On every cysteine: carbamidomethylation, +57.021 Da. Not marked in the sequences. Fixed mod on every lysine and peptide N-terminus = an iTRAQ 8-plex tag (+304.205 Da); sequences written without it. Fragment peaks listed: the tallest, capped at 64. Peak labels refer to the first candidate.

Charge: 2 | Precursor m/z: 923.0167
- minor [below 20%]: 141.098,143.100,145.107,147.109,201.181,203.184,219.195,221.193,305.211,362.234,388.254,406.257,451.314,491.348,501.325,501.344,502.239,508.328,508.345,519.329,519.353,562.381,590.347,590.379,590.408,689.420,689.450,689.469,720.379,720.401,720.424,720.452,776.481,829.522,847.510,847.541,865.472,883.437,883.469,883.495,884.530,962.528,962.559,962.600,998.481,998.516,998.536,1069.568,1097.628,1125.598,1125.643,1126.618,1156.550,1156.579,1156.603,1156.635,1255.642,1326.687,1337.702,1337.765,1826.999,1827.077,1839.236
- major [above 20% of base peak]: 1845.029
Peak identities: 451.314 is y(1) +K | 508.345 is y(2) +G | 720.424 is y(4) +PD | 883.495 is y(5) +Y | 998.516 is y(6) +N(+0.98) | 1156.579 is y(8) +SA | 1255.642 is y(9) +V | 1326.687 is y(10) +A | 720.379 is y(11)++ +L | 406.257 is b(1) +T | 519.353 is b(2) +L | 590.379 is b(3) +A | 689.450 is b(4) +V | 776.481 is b(5) +S | 847.510 is b(6) +A | 962.559 is b(7) +N(+0.98) | 1125.598 is b(8) +Y | 1337.702 is b(10) +PD | 865.472 is y(5)-H2O | 501.325 is b(2)-H2O | 829.522 is b(6)-H2O | 491.348 is a(2) | 562.381 is a(3) | 1845.029 is precursor | 305.211 is tag ion
Assignment: TLAVSAN(+0.98)YPDGK 99%
Precursor error: +2.6 ppm | Explained intensity: 64% | Bond coverage: 10 of 11 | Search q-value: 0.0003 | Source protein: Legume lectin domain-containing protein (Ahy_A09g041451, A0A445BCT0) | Position in protein: 204-215 | Measured neutral mass: 1844.019 Da | Residues whose order the peaks leave open: P9-D10

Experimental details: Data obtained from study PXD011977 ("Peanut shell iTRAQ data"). organism=Arachis hypogaea. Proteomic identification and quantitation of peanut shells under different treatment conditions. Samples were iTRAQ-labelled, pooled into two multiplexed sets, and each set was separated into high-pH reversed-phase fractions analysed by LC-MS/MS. The sample: run type: fraction series; material: shell; extract: high-pH reversed-phase peptide fraction; itraq channels: mixed treatment conditions. Proteins were digested with trypsin. Instrument: TripleTOF 5600.